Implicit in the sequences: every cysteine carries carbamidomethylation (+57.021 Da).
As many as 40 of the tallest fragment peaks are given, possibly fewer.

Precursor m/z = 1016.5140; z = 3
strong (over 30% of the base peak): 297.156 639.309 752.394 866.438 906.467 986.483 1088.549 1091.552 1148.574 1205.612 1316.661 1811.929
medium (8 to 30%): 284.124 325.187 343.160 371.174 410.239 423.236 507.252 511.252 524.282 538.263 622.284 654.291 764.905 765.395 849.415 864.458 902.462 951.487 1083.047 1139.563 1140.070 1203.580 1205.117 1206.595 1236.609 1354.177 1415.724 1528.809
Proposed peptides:
- LGGDPAQINPLCPADLVIDHSVQVDFTR | 99%
Chemical formula: C133H211N37O43S | Precursor error: +0.6 ppm | Explained intensity: 95% | Backbone bonds with an ion: 17 of 27 | Protein: Cytoplasmic aconitate hydratase (NEMVEDRAFT_v1g93721, A7RU37) | Protein positions: 80-107 | Stretches of unproven order: L1-D4, P5-A6, P10-L11, P13-D15, Q23-V24, F26-R28
Labelled peaks: 284.124 (DPA internal), 297.156 (PAQ internal), 325.187 (INP internal), 343.160 (b4), 371.174 (PLC internal), 410.239 (PAQI internal), 423.236 (y3), 511.252 (b6), 524.282 (PAQIN internal), 538.263 (y4), 622.284 (b7-NH3), 639.309 (b7), 654.291 (PLCPAD internal), 752.394 (b8), 764.905 (y13^2+), 765.395 (y6), 849.415 (b9-NH3), 864.458 (y7), 866.438 (b9), 906.467 (y16^2+), 951.487 (y8), 986.483 (y17^2+), 1083.047 (y19-NH3^2+), 1088.549 (y9), 1091.552 (y19^2+), 1139.563 (y20-H2O^2+), 1140.070 (y20-NH3^2+), 1148.574 (y20^2+), 1203.580 (y10), 1205.117 (y21^2+), 1205.612 (y21^2+ M+1), 1236.609 (b12), 1316.661 (y11), 1415.724 (y12), 1528.809 (y13), 1811.929 (y16)

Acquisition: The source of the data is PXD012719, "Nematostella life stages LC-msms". Organism(s): Nematostella vectensis. The protease here was trypsin. The instrument was Q Exactive, and the fragmentation method was HCD.